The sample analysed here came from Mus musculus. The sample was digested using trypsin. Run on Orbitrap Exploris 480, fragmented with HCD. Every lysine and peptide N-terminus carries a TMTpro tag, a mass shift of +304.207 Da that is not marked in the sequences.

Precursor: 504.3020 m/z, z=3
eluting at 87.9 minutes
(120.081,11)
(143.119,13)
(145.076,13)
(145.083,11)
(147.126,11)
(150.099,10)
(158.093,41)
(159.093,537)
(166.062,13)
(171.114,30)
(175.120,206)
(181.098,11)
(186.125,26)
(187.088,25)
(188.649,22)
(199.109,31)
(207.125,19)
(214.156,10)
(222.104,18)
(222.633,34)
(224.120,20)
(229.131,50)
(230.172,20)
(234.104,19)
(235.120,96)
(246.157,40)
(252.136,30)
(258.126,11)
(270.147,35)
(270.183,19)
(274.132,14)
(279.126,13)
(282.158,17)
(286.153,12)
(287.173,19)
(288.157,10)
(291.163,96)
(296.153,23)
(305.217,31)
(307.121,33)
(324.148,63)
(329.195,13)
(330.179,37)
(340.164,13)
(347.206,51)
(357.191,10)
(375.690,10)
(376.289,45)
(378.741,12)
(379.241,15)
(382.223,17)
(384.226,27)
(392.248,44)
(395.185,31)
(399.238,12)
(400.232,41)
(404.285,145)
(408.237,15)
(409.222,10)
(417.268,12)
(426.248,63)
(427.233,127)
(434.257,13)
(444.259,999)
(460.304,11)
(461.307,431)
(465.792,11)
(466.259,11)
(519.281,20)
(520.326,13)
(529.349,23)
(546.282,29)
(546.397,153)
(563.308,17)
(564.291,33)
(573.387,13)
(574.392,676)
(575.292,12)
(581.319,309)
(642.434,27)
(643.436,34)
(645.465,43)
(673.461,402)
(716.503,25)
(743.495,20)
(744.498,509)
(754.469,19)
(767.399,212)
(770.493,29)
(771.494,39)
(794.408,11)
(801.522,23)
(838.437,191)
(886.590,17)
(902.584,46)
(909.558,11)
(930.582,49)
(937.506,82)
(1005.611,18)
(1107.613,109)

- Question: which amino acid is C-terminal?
  Arginine, symbol R.

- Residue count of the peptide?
  11 residues in total.

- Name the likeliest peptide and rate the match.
  VGIVAWHPTAR - 0.99

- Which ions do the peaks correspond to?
  143.119 int. GI-CO
158.093 y1-NH3
159.093 W immonium
171.114 int. GI
175.120 y1
181.098 int. PT-H2O
199.109 int. PT
207.125 int. HP-CO
222.633 y4^2
229.131 y2-NH3
235.120 int. HP
246.157 y2
252.136 int. PTA-H2O
258.126 int. AW
270.147 int. PTA
270.183 int. GIV
282.158 y5-H2O^2
291.163 y5^2
296.153 int. WH-CO
305.217 whole tag
324.148 int. WH
329.195 y3-H2O
330.179 y3-NH3
347.206 y3
375.690 y6-NH3^2
376.289 a1
395.185 int. AWH
404.285 b1
426.248 y4-H2O
427.233 y4-NH3
444.259 y4
461.307 b2
546.397 a3
563.308 y5-H2O
564.291 y5-NH3
574.392 b3
581.319 y5
645.465 a4
673.461 b4
716.503 a5
744.498 b5
767.399 y6
838.437 y7
902.584 a6
930.582 b6
937.506 y8
1107.613 y10

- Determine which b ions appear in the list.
  b1, b2, b3, b4, b5 and b6.